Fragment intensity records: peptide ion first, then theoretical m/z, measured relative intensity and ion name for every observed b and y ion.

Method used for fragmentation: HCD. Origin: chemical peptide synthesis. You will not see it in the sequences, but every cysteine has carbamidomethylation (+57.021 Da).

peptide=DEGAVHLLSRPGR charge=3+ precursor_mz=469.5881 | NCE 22
175.119 (int. 1)[y1+] 245.077 (int. 16)[b2+] 286.667 (int. 1)[y5++] 302.098 (int. 7)[b3+] 329.193 (int. 1)[y3+]
343.209 (int. 2)[y6++] 373.135 (int. 6)[b4+] 399.751 (int. 3)[y7++] 468.280 (int. 25)[y8++] 472.204 (int. 2)[b5+]
517.815 (int. 27)[y9++] 539.786 (int. 1)[b10++] 553.333 (int. 10)[y10++] 581.844 (int. 100)[y11++] 609.263 (int. 1)[b6+]
646.365 (int. 1)[y12++] 685.410 (int. 1)[y6+] 722.347 (int. 1)[b7+] 798.494 (int. 1)[y7+] 835.431 (int. 1)[b8+]

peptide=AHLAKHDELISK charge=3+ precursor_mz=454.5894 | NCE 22
147.113 (int. 6)[y1+] 209.103 (int. 46)[b2+] 234.145 (int. 8)[y2+] 261.163 (int. 1)[b5++] 322.187 (int. 12)[b3+]
329.693 (int. 8)[b6++] 347.229 (int. 2)[y3+] 352.695 (int. 1)[y6++] 387.206 (int. 9)[b7++] 393.224 (int. 6)[b4+]
421.224 (int. 31)[y7++] 451.728 (int. 5)[b8++] 460.313 (int. 3)[y4+] 485.272 (int. 5)[y8++] 508.270 (int. 11)[b9++]
520.790 (int. 21)[y9++] 564.812 (int. 13)[b10++] 577.332 (int. 100)[y10++] 589.356 (int. 6)[y5+] 608.328 (int. 11)[b11++]
645.862 (int. 3)[y11++] 704.383 (int. 11)[y6+] 841.441 (int. 4)[y7+] 969.536 (int. 1)[y8+] 1015.532 (int. 1)[b9+]

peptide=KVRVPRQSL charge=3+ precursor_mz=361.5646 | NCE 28
132.102 (int. 4)[y1+] 192.640 (int. 1)[b3++] 219.134 (int. 2)[y2+] 290.700 (int. 1)[b5++] 300.677 (int. 1)[y5++]
347.193 (int. 1)[y3+] 350.211 (int. 5)[y6++] 368.751 (int. 1)[b6++] 384.272 (int. 1)[b3+] 428.262 (int. 9)[y7++]
432.780 (int. 1)[b7++] 476.296 (int. 2)[b8++] 477.796 (int. 100)[y8++] 503.294 (int. 1)[y4+] 600.346 (int. 6)[y5+]
699.415 (int. 2)[y6+]

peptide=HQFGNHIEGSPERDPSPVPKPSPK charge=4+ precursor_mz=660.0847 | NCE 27
147.113 (int. 1)[y1+] 244.166 (int. 12)[y2+] 266.125 (int. 27)[b2+] 327.203 (int. 9)[y6++] 361.162 (int. 74)[b6++]
413.193 (int. 3)[b3+] 417.704 (int. 57)[b7++] 425.263 (int. 11)[y8++] 428.250 (int. 12)[y4+] 482.225 (int. 39)[b8++]
510.736 (int. 6)[b9++] 517.306 (int. 20)[y10++] 535.578 (int. 21)[b14+++] 554.252 (int. 8)[b10++] 584.258 (int. 10)[b5+]
596.940 (int. 15)[b16+++] 629.291 (int. 4)[b17+++] 639.674 (int. 11)[y18+++] 653.398 (int. 28)[y6+] 662.314 (int. 20)[b18+++]
685.360 (int. 5)[y19+++] 721.316 (int. 33)[b6+] 742.382 (int. 4)[y21+++] 765.917 (int. 19)[y14++] 791.405 (int. 56)[y22+++]
798.724 (int. 4)[b22+++] 802.864 (int. 21)[b14++] 809.433 (int. 6)[y15++] 834.091 (int. 28)[y23+++] 837.944 (int. 45)[y16++]
849.519 (int. 9)[y8+] 894.906 (int. 11)[b16++] 902.465 (int. 100)[y17++] 959.007 (int. 15)[y18++] 992.967 (int. 12)[b18++]
1033.604 (int. 15)[y10+]

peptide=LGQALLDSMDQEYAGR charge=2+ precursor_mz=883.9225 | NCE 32
171.113 (int. 6)[b2+] 175.119 (int. 8)[y1+] 232.140 (int. 10)[y2+] 299.171 (int. 40)[b3+] 303.178 (int. 10)[y3+]
370.208 (int. 33)[b4+] 466.241 (int. 19)[y4+] 483.293 (int. 14)[b5+] 595.283 (int. 7)[y5+] 596.377 (int. 5)[b6+]
723.342 (int. 36)[y6+] 798.436 (int. 1)[b8+] 838.369 (int. 21)[y7+] 969.409 (int. 16)[y8+] 1056.442 (int. 61)[y9+]
1171.468 (int. 99)[y10+] 1284.552 (int. 100)[y11+] 1397.637 (int. 45)[y12+] 1468.674 (int. 26)[y13+] 1653.754 (int. 1)[y15+]

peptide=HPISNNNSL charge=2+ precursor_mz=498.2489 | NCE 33
110.071 (int. 75)[immonium H] 132.102 (int. 48)[y1+] 219.134 (int. 57)[y2+] 235.119 (int. 81)[b2+] 332.164 (int. 13)[b6++]
348.203 (int. 58)[b3+] 389.186 (int. 11)[b7++] 432.702 (int. 14)[b8++] 435.235 (int. 24)[b4+] 549.278 (int. 35)[b5+]
663.321 (int. 100)[b6+] 777.364 (int. 51)[b7+] 864.396 (int. 14)[b8+]

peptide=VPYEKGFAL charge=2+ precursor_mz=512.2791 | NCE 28
132.102 (int. 5)[y1+] 197.128 (int. 5)[b2+] 203.139 (int. 3)[y2+] 350.207 (int. 1)[y3+] 360.192 (int. 1)[b3+]
411.213 (int. 1)[b7++] 414.219 (int. 1)[y7++] 446.732 (int. 1)[b8++] 462.745 (int. 100)[y8++] 535.324 (int. 4)[y5+]
617.329 (int. 1)[b5+] 664.366 (int. 8)[y6+] 674.351 (int. 1)[b6+] 821.419 (int. 1)[b7+] 827.430 (int. 19)[y7+]
892.456 (int. 2)[b8+] 924.483 (int. 13)[y8+]

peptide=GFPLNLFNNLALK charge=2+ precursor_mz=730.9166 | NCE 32
147.113 (int. 49)[y1+] 260.197 (int. 18)[y2+] 302.150 (int. 18)[b3+] 331.234 (int. 18)[y3+] 444.318 (int. 15)[y4+]
558.361 (int. 17)[y5+] 628.872 (int. 58)[y11++] 672.404 (int. 37)[y6+] 819.472 (int. 91)[y7+] 932.556 (int. 51)[y8+]
1046.599 (int. 100)[y9+] 1159.683 (int. 34)[y10+] 1256.736 (int. 28)[y11+]

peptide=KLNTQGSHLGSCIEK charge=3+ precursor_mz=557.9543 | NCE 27
147.113 (int. 23)[y1+] 242.186 (int. 7)[b2+] 276.155 (int. 12)[y2+] 293.171 (int. 1)[b5++] 356.229 (int. 2)[b3+]
389.239 (int. 2)[y3+] 403.707 (int. 5)[y7++] 433.728 (int. 73)[b8++] 472.237 (int. 19)[y8++] 490.270 (int. 38)[b9++]
515.753 (int. 3)[y9++] 518.780 (int. 7)[b10++] 544.264 (int. 9)[y10++] 549.270 (int. 7)[y4+] 562.296 (int. 4)[b11++]
608.293 (int. 5)[y11++] 636.302 (int. 7)[y5+] 642.312 (int. 20)[b12++] 658.817 (int. 19)[y12++] 693.324 (int. 78)[y6+]
698.854 (int. 18)[b13++] 715.838 (int. 88)[y13++] 729.389 (int. 13)[b7+] 763.375 (int. 39)[b14++] 772.380 (int. 100)[y14++]
806.408 (int. 37)[y7+] 866.448 (int. 12)[b8+] 943.467 (int. 4)[y8+] 979.532 (int. 2)[b9+] 1087.520 (int. 4)[y10+]

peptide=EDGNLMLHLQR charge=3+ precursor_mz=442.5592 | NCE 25
175.119 (int. 22)[y1+] 245.077 (int. 6)[b2+] 277.164 (int. 60)[y4++] 303.178 (int. 14)[y2+] 333.706 (int. 100)[y5++]
399.226 (int. 82)[y6++] 416.262 (int. 36)[y3+] 455.768 (int. 73)[y7++] 512.250 (int. 1)[b9++] 512.790 (int. 14)[y8++]
541.300 (int. 63)[y9++] 553.320 (int. 55)[y4+] 598.814 (int. 18)[y10++] 666.405 (int. 43)[y5+] 797.445 (int. 16)[y6+]
910.529 (int. 3)[y7+]

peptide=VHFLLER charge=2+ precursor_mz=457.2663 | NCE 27
175.119 (int. 6)[y1+] 237.135 (int. 56)[b2+] 304.162 (int. 2)[y2+] 384.203 (int. 11)[b3+] 407.732 (int. 75)[y6++]
417.246 (int. 6)[y3+] 497.287 (int. 1)[b4+] 530.330 (int. 20)[y4+] 610.371 (int. 1)[b5+] 677.398 (int. 100)[y5+]
739.414 (int. 1)[b6+] 814.457 (int. 3)[y6+]

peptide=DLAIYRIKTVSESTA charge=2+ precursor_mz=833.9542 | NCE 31
191.103 (int. 19)[y2+] 229.118 (int. 69)[b2+] 278.135 (int. 15)[y3+] 300.155 (int. 100)[b3+] 407.177 (int. 3)[y4+]
413.239 (int. 18)[b4+] 494.209 (int. 18)[y5+] 537.819 (int. 8)[b9++] 576.303 (int. 4)[b5+] 587.353 (int. 3)[b10++]
593.278 (int. 5)[y6+] 627.838 (int. 3)[y11++] 630.869 (int. 3)[b11++] 684.380 (int. 6)[y12++] 694.325 (int. 8)[y7+]
695.390 (int. 9)[b12++] 719.899 (int. 12)[y13++] 732.404 (int. 20)[b6+] 738.906 (int. 17)[b13++] 776.441 (int. 16)[y14++]
789.430 (int. 13)[b14++] 822.420 (int. 7)[y8+] 845.488 (int. 26)[b7+] 973.583 (int. 44)[b8+] 1074.631 (int. 14)[b9+]
1091.605 (int. 6)[y10+] 1173.699 (int. 37)[b10+] 1254.669 (int. 15)[y11+] 1260.731 (int. 9)[b11+] 1367.753 (int. 6)[y12+]
1389.774 (int. 10)[b12+] 1438.790 (int. 5)[y13+] 1476.806 (int. 3)[b13+]